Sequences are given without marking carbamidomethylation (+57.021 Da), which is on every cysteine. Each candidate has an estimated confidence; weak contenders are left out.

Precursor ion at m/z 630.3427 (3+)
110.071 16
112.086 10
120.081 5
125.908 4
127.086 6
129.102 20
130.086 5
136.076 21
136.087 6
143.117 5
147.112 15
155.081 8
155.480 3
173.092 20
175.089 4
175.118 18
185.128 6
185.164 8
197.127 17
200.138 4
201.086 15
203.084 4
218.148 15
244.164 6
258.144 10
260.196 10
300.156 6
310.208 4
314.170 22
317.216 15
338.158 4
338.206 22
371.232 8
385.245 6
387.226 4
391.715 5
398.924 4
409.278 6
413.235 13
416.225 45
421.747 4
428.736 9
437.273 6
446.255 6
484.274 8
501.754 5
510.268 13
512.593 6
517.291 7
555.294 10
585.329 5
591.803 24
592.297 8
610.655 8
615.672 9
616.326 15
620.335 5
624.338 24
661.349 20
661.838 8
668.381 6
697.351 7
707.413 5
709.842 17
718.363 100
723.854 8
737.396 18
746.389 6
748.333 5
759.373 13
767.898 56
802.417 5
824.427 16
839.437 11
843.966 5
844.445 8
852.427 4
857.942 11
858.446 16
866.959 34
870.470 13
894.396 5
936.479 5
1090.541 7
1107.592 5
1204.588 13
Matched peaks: y1 +R = 175.12 | y4 +PSG = 416.23 | y8(2+) = 428.74 | y9(2+) +Y = 510.27 | y10(2+) +Y = 591.80 | b3 +(pyro)-QIL = 338.21 | b4 +V = 437.27 | b6 +NR = 707.41 | b7 +Y = 870.47 | b9 +YG = 1090.54 | b10 +N = 1204.59 | b12(2+) +IR = 737.40 | b15(2+) +PSG = 857.94 | y5-NH3 = 555.29 | y6-NH3 = 668.38 | y7-NH3(2+) = 391.72 | y8-NH3 = 839.44 | y9-NH3(2+) = 501.75 | y11-NH3(2+) = 661.35 | y12-NH3(2+) = 718.36 | y13-NH3(2+) = 767.90 | y14-NH3(2+) = 824.43 | a2 = 197.13 | a3 = 310.21 | a4 = 409.28 | p-H2O(3+) = 624.34 | imm R-NH3 = 112.09 | imm Y = 136.08 | b15(2+) isotope = 858.45
Peptide: (pyro)-QILVNRYYGNIRPSGR 99%
PTMs: cyclisation to pyroglutamate on the N-terminus
Formula: C84H133N27O23
Calculated monoisotopic mass: 1888.0068 Da
Precursor mass error: -0.3 ppm
Matched intensity: 51%
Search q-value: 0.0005
Species: Mus musculus
Neutral mass: 1888.006 Da
Stretches of unproven order: Q1-L3, N5-R6, I11-R12, P13-G15

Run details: The study covers Homo sapiens and Mus musculus. Conditions of this sample: strain: C57BL/6; material: cerebellum; genotype: wild type; extract: whole tissue lysate (8 M urea); method: Orbitrap Exploris 480. Protease for the digest: trypsin. The fragmentation method was HCD.